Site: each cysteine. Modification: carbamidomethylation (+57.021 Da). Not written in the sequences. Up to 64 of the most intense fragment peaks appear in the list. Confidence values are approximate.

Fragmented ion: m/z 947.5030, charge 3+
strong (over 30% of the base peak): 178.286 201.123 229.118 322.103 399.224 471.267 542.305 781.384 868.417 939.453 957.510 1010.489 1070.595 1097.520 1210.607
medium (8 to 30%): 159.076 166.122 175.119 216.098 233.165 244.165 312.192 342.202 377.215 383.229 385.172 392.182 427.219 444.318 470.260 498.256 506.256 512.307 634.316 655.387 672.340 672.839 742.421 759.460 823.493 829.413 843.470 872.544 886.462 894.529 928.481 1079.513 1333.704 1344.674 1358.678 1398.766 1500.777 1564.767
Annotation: 175.119 [y1], 385.172 [b4], 427.219 [int. PTDL], 470.260 [a5], 471.267 [y4], 498.256 [b5], 542.305 [y5], 655.387 [y6], 742.421 [y7], 829.413 [b8], 843.470 [y8], 928.481 [b9], 957.510 [y9], 1070.595 [y10], 1398.766 [y13]
Assignment: APTDLSLMVLGNMVTNLINTSIAPAQR (near certain)
Elemental formula: C122H210N34O39S2
Matched intensity: 31%
Backbone bonds with an ion: 13 of 26
Taxon: Escherichia coli
Observed mass: 2839.487 Da

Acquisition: Source organism: Escherichia coli. The sample: run type: fraction series; strain: K12; material: affinity pull-down eluate from cell lysate; genotype: SPA-tagged yacL; treatment: anti-FLAG pull-down, bait YacL; extract: sulfo-SDA crosslinked tryptic peptides, peptide size exclusion fraction; fraction: SEC fraction 07. The protein sample was treated with trypsin for digestion. Instrument used: Orbitrap Fusion Lumos.